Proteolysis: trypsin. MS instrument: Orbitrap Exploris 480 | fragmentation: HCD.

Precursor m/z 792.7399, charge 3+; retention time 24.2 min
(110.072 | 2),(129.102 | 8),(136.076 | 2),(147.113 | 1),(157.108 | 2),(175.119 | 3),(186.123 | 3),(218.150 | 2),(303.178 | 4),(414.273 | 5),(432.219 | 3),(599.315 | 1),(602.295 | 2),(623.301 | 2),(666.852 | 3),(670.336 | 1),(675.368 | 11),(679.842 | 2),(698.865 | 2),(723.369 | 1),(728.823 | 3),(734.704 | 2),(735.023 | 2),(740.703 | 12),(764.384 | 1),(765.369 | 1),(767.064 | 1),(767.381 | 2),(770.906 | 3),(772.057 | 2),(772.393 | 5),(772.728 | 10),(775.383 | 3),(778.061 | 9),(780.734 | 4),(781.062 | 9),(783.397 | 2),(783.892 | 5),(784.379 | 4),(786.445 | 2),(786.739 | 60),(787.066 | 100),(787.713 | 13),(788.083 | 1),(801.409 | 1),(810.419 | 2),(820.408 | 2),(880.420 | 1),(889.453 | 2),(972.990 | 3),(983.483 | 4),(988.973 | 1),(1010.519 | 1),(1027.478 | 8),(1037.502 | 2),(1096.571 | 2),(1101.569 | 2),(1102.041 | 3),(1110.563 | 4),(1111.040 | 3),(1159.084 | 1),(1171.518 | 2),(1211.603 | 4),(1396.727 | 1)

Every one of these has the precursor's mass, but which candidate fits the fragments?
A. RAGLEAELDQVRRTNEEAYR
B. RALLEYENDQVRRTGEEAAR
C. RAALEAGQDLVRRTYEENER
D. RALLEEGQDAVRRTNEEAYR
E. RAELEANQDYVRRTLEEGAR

Option E, RAELEANQDYVRRTLEEGAR.

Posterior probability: 0.99
Fragment assignments: 136.076: imm Y, 157.108: y1-H2O, 175.119: y1, 303.178: y3, 432.219: y4, 599.315: b5, 666.852: y11-NH3(2+), 675.368: y11(2+), 723.369: b12(2+), 740.703: y19(3+), 767.381: b7-NH3, 775.383: y7, 784.379: b7, 786.739: precursor-H2O(3+), 787.066: precursor-NH3(3+), 801.409: b13(2+), 889.453: y15(2+), 972.990: b16(2+), 1010.519: y17(2+), 1027.478: b9, 1037.502: b17(2+), 1101.569: b19(2+), 1102.041: y19-NH3(2+), 1110.563: y19(2+)